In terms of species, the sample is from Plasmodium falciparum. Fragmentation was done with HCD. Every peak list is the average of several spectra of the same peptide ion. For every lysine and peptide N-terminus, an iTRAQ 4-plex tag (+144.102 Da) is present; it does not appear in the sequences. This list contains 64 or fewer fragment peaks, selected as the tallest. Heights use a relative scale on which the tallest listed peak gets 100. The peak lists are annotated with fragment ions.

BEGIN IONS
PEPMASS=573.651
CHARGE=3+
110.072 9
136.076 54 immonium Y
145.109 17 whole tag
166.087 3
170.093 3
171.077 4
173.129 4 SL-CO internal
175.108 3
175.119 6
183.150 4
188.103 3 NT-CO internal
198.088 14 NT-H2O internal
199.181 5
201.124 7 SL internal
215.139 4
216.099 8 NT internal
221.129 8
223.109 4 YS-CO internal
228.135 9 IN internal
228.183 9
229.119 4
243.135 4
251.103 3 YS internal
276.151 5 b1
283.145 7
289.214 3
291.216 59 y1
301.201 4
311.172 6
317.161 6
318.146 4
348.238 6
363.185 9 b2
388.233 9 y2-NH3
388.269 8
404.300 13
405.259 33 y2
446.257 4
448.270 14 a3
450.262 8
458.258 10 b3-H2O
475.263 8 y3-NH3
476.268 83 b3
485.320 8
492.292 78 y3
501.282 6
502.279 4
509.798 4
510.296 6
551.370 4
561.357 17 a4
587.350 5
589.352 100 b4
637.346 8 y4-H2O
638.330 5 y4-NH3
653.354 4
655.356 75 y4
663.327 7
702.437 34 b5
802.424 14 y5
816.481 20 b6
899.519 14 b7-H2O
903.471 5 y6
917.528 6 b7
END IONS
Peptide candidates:
1) MSLIINTFYSNK (99%)
Mods: only the fixed ones
Intensity explained: 80%
Bond coverage: 11 of 11